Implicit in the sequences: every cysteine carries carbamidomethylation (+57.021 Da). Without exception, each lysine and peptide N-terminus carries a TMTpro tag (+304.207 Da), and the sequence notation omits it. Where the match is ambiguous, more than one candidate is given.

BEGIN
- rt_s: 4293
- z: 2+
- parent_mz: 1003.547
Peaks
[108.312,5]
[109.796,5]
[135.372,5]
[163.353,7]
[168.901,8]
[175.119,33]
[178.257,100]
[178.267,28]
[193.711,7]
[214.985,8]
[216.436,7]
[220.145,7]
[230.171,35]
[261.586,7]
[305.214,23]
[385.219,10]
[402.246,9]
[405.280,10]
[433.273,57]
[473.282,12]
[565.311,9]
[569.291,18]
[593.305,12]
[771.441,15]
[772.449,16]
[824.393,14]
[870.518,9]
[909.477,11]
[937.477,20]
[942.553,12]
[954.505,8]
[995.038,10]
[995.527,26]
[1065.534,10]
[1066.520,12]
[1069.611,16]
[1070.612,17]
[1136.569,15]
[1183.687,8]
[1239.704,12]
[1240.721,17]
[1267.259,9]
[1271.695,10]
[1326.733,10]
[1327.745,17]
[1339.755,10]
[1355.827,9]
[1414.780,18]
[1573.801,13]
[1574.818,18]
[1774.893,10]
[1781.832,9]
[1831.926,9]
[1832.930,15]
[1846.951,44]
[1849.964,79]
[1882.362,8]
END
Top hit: QCSSGLQAVANIAGGIR
ID confidence: 99%
Modified residues: only the fixed ones | Formula: C77[13C]7H145N25[15N]2O27S | Explained intensity: 36% | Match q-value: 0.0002 | Order not shown by the fragments: A10-I12, G14-I16
Peaks accounted for:
175.119: y1
305.214: intact tag
385.219: y4-NH3
402.246: y4
405.280: a1
433.273: b1
473.282: y5
565.311: a2
593.305: b2
771.441: y8
824.393: b5
870.518: y9
909.477: a6
937.477: b6
995.038: precursor-NH3++
1065.534: b7
1069.611: y11
1070.612: y11 13C
1136.569: b8
1239.704: y13
1326.733: y14
1573.801: y16

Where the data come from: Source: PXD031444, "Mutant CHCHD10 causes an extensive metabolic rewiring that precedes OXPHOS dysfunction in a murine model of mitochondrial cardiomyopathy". Sample from Mus musculus. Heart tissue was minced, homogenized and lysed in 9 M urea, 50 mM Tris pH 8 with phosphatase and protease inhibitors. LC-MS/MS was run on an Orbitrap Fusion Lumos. Sample conditions: material: heart. Protease for the digest: trypsin. Fragment spectra were generated by HCD and measured on Orbitrap Fusion Lumos.